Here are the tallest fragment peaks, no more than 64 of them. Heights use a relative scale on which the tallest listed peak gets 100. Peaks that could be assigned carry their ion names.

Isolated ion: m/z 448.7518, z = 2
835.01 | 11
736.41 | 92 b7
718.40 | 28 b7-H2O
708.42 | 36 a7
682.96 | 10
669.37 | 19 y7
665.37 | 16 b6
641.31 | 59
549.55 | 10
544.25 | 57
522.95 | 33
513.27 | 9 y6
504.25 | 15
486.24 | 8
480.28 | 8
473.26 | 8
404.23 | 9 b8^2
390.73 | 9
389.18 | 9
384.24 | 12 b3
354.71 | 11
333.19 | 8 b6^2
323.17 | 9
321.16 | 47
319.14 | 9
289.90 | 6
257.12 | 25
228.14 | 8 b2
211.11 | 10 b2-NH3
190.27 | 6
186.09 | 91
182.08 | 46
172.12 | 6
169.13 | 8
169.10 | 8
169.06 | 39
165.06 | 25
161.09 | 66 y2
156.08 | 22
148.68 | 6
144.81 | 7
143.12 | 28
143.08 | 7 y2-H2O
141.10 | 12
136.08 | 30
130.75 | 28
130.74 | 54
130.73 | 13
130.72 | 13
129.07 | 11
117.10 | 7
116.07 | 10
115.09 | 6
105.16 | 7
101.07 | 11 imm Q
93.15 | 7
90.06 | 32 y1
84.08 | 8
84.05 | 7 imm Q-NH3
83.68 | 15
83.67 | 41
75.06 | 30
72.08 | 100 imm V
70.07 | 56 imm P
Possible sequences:
1. VQRPPSAAA (prob. 98%)
Modifications: none; Molecular formula: C38H65N13O12; Calculated monoisotopic mass: 895.4876 Da; Share of listed intensity explained: 36%; Bond coverage: 5 of 8; From protein: Cbp/p300-interacting transactivator 4 (CITED4, Q96RK1); Organism: Homo sapiens; Precursor neutral mass: 895.489 Da

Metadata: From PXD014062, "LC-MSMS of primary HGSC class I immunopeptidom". The biological source of the sample is Homo sapiens. The sample: material: ovarian tumor tissue; clinical group: high-grade serous ovarian carcinoma; extract: MHC class I immunoprecipitated peptides (W6/32). There was no protease digestion in this experiment. The data come from Q Exactive HF.